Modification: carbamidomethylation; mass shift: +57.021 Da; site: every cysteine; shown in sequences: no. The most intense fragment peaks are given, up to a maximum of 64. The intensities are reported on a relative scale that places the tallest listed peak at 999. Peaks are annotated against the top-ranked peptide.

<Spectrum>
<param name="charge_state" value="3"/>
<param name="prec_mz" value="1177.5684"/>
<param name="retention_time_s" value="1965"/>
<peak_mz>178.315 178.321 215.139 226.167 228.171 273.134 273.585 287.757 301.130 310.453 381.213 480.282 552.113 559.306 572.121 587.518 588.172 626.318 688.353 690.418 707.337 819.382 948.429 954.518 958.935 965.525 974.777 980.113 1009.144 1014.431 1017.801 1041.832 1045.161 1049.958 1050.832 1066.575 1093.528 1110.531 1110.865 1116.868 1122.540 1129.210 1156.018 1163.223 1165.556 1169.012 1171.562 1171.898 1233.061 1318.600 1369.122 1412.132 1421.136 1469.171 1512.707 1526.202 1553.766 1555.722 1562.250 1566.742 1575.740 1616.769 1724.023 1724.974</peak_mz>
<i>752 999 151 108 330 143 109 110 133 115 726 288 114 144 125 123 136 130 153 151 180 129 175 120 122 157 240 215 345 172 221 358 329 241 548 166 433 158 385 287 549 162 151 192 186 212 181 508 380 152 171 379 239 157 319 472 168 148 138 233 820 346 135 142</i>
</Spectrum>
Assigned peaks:
  381.213 y3 +KSF
  480.282 y4 +V
  690.418 y6 +PI
  965.525 y9 +STS
  1066.575 y10 +T
  215.139 b2 +TL
  559.306 b5 +TKD
  688.353 b6 +E
  819.382 b13++
  1014.431 b16++ +TCE
  1049.958 b17++ +A
  1169.012 b19++ +TH
  1233.061 b20++ +K
  1421.136 b24++
  1526.202 b26++ +PI
  1575.740 b27++ +V
  1369.122 b23-NH3++
  1412.132 b24-H2O++
  1566.742 b27-H2O++
  1171.562 p-H2O+++
  1171.898 p-NH3+++
Putative peptide: TLTKDEYERHNSYTCEATHKTSTSPIVKSF (strong)
Modifications: only the fixed ones; Calculated mass: 3529.6784 Da; Mass error: +1.4 ppm; Share of listed intensity explained: 37%; Bonds covered: 12 of 29; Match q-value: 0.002; Precursor neutral mass: 3529.683 Da

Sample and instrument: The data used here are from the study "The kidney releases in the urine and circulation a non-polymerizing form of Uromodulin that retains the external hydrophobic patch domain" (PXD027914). The specimen is from Homo sapiens. Digested with chymotrypsin. Fragmentation mode: HCD.